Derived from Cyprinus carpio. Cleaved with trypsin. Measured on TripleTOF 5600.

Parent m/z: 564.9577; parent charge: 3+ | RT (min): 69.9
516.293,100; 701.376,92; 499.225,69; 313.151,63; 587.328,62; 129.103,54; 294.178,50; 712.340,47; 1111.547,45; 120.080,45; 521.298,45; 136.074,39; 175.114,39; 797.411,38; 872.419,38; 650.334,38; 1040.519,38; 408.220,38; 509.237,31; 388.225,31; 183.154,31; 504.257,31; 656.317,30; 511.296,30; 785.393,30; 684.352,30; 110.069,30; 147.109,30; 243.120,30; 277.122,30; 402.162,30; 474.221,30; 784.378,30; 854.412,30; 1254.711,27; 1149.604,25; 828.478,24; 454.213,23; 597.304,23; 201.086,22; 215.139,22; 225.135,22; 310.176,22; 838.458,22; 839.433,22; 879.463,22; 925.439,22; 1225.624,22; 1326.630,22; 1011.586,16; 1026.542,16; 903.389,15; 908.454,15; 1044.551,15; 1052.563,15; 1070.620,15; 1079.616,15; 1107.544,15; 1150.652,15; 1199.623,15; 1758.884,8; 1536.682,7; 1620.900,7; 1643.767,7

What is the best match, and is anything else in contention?
1) GVIPTNADQFEINFK, 99%

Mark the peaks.
120.080: immonium F
129.103: a2
147.109: y1
294.178: y2
408.220: y3
521.298: y4
650.334: y5
712.340: y12^2
797.411: y6
908.454: y7-17
1040.519: y8
1111.547: y9
1326.630: y11

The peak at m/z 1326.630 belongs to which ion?
The peak at m/z 1326.630 is the ion y11, which here means the last 11 residues (TNADQFEINFK), charge 1+.

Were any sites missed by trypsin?
No site was missed.

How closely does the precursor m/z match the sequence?
Computed m/z 564.9579, giving -0.4 ppm error.

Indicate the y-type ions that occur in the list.
y1, y2, y3, y4, y5, y6, y8, y9, y11 and y12.